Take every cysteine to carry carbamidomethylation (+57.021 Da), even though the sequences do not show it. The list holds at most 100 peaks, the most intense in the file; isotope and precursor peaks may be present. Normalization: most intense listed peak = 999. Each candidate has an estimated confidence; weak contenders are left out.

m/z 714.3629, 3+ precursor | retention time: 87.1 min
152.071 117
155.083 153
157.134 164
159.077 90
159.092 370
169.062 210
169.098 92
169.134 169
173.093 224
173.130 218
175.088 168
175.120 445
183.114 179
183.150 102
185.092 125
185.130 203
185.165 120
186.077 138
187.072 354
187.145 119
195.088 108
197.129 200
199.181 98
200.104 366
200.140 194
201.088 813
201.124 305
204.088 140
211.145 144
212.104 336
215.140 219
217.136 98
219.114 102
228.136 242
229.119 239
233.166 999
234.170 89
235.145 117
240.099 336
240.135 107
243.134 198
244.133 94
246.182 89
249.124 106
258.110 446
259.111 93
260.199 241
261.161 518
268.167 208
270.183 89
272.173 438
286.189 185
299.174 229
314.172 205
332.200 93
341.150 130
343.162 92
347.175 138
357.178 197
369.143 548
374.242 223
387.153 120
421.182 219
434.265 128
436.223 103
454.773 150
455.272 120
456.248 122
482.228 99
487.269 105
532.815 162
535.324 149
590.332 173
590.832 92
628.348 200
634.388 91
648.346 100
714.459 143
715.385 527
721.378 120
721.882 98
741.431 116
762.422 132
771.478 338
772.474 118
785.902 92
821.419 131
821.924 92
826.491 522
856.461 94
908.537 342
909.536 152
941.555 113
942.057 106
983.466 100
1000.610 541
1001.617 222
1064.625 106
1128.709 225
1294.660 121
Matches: {"EGAELAEFDN[Deamidated]GVHGLNINIK": "99%"}
Mods: deamidation on N10
Calculated mass: 2140.0437 Da
Source protein: Putative gluconeogenesis factor (KsCSTR_28560, A0A2C9CKJ5)
Taxon: Kuenenia stuttgartiensis
Ion assignments: 260.20 y2, 374.24 y3, 771.48 y7, 908.54 y8, 454.77 y8++, 1064.63 y10, 532.82 y10++, 590.33 y11++, 721.38 y13++, 785.90 y14++, 821.42 y15++, 187.07 b2, 258.11 b3, 387.15 b4, 169.06 b2-H2O, 240.10 b3-H2O, 369.14 b4-H2O, 482.23 b5-H2O, 159.08 a2, 314.17 internal-AEL, 259.11 b3 13C, 455.27 y8++ 13C, 590.83 y11++ 13C, 721.88 y13++ 13C, 821.92 y15++ 13C, 909.54 y8 13C

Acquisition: The study's record names Candidatus Kuenenia stuttgartensis and Candidatus Brocadia sapporoensis. Sample details: material: enrichment culture biomass. Digestion was done with trypsin. The instrument was Q Exactive, and the fragmentation method was HCD.